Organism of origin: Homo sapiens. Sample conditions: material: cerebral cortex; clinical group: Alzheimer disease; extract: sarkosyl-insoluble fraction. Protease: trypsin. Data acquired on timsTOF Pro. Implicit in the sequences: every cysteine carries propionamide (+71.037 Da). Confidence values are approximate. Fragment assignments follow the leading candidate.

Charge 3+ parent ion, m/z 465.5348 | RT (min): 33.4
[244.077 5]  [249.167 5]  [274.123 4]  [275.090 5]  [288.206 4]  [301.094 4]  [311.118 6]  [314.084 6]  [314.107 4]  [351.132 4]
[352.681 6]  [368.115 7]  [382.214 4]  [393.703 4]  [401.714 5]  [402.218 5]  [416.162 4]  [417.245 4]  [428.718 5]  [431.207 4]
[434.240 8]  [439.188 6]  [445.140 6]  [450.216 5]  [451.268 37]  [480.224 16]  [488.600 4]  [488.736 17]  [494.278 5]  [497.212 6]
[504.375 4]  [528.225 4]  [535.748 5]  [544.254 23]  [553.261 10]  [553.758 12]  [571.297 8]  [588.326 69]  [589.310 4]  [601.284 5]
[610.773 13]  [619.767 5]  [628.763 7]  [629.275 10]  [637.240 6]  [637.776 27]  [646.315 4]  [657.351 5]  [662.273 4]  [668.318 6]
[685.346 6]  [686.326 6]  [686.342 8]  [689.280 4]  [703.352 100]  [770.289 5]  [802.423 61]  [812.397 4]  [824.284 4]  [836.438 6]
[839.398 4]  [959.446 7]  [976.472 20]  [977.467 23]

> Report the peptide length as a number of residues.
10 residues.

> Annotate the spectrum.
288.206	y2+
451.268	y3+
588.326	y4+
703.352	y5+
802.423	y6+
401.714	y6++
976.472	y7+
488.736	y7++
553.261	y8++
610.773	y9++
434.240	y3-NH3+
571.297	y4-NH3+
685.346	y5-H2O+
686.326	y5-NH3+
959.446	y7-NH3+
480.224	y7-NH3++
544.254	y8-H2O++
274.123	CV internal
402.218	y6++ 13C
553.758	y8++ 13C
977.467	y7+ 13C

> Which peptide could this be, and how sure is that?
{"CDECVDHYLR": 0.99}